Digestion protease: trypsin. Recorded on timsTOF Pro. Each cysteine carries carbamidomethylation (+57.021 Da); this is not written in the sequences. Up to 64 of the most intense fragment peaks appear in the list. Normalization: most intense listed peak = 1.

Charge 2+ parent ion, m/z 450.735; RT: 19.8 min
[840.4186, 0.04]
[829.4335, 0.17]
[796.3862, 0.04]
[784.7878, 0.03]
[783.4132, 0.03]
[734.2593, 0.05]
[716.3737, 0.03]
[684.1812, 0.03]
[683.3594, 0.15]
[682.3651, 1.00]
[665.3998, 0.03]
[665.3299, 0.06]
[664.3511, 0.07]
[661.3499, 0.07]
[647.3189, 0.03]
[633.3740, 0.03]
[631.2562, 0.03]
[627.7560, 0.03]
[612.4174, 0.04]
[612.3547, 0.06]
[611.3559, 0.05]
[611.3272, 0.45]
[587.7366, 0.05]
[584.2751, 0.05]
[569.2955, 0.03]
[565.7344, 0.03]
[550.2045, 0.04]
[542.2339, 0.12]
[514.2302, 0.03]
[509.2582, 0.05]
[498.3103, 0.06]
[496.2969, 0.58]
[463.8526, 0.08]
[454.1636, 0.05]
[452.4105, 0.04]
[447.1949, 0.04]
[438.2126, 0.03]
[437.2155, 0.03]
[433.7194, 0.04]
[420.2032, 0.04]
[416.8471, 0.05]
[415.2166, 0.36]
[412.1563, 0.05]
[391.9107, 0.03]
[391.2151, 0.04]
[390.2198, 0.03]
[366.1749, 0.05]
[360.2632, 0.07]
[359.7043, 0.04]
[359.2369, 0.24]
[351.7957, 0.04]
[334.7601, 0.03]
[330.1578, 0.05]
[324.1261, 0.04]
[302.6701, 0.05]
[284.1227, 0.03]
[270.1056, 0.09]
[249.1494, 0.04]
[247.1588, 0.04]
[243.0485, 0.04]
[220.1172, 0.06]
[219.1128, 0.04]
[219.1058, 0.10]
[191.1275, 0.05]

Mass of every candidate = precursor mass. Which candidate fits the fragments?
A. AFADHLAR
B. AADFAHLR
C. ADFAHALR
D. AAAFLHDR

Result: A, AFADHLAR. b and y ions matched to peaks: 8 for A, 3 for B, 5 for C and 3 for D.

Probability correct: 99%
Peak annotations: 219.1128 [b2+], 359.2369 [y3+], 366.1749 [internal DHL], 415.2166 [y7++], 437.2155 [internal ADHL], 496.2969 [y4+], 542.2339 [b5+], 611.3272 [y5+], 664.3511 [y6-H2O+], 665.3299 [y6-NH3+], 682.3651 [y6+], 829.4335 [y7+]